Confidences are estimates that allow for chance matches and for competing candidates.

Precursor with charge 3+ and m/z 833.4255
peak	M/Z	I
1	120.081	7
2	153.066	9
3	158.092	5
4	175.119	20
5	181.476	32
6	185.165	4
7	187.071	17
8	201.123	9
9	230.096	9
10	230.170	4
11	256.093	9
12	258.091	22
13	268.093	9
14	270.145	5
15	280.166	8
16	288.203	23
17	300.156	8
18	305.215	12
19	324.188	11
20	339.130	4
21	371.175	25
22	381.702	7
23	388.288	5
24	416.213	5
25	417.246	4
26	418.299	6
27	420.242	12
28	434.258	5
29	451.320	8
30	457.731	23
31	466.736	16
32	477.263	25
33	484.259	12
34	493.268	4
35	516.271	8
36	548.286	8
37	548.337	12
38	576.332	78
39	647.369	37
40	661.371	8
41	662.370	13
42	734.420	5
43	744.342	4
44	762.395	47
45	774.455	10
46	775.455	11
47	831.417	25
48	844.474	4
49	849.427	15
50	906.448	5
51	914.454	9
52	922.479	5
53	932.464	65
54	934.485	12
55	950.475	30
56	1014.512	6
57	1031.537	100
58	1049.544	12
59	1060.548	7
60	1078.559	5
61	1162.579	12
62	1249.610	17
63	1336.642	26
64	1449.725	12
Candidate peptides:
* (+304.21)-DGVADSTVISSMPC(+57.02)LLMELR (prob. 0.50)
* (+304.21)-DGVADSTVLSSMPC(+57.02)LLMELR (prob. 0.50)
Observed mass: 2497.255 Da
Marked peaks, taking the likeliest candidate:
- y1-NH3+, 158.092
- y1+, 175.119
- AD internal, 187.071
- TV internal, 201.123
- PC(+57.02)-CO internal, 230.096
- PC(+57.02) internal, 258.091
- y2+, 288.203
- tag ion, 305.215
- PC(+57.02)L internal, 371.175
- y3+, 417.246
- b1+, 420.242
- b2+, 477.263
- PC(+57.02)LL internal, 484.259
- y8++, 516.271
- y4+, 548.286
- a3+, 548.337
- b3+, 576.332
- b4+, 647.369
- y5+, 661.371
- PC(+57.02)LLME internal, 744.342
- b5+, 762.395
- y6+, 774.455
- b6-H2O+, 831.417
- b6+, 849.427
- a7+, 922.479
- b7-H2O+, 932.464
- y7+, 934.485
- b7+, 950.475
- y8-NH3+, 1014.512
- y8+, 1031.537
- b8+, 1049.544
- y9+, 1162.579
- y10+, 1249.610
- y11+, 1336.642
- y12+, 1449.725

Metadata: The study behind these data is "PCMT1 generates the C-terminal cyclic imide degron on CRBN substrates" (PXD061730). Organisms in this study: Homo sapiens and Mus musculus. Digestion protease: trypsin. Measured on Orbitrap Eclipse (HCD).